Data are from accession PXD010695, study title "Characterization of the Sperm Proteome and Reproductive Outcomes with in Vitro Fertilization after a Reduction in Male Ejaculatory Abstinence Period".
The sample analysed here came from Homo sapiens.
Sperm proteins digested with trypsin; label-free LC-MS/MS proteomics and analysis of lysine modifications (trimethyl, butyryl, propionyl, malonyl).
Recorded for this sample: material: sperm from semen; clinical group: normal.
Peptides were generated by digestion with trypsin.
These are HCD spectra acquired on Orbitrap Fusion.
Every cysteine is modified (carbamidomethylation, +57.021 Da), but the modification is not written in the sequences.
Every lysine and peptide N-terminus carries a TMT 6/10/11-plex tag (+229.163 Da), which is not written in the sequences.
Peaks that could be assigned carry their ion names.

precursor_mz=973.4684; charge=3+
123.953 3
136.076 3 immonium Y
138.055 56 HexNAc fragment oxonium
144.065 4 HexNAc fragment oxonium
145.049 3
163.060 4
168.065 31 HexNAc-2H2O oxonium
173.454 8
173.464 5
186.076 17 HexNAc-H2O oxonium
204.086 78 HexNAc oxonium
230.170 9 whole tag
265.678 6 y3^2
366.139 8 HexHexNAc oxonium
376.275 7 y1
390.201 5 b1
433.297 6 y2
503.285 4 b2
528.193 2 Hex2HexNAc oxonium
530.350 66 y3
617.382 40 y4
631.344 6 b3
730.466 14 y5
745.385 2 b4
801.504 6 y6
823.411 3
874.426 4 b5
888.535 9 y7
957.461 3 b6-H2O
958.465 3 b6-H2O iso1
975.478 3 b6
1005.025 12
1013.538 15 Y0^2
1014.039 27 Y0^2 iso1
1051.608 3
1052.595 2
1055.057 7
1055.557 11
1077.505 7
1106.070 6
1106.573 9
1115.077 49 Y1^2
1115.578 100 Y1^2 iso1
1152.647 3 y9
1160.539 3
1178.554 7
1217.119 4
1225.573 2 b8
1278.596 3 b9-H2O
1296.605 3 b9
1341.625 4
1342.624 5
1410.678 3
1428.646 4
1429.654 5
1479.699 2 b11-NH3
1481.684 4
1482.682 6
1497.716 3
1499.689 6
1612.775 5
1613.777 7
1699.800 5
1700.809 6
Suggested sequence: CLQN(HexNAc2Hex3)ETYSALSPGK - probable, 90%
Mass error: +1.9 ppm; Matched intensity: 79%; Backbone bonds with an ion: 13 of 13; Source protein: Acrosin-binding protein (ACRBP, Q8NEB7); Protein positions: 509-522; Organism: Homo sapiens; Measured neutral mass: 2917.383 Da; Order not shown by the fragments: none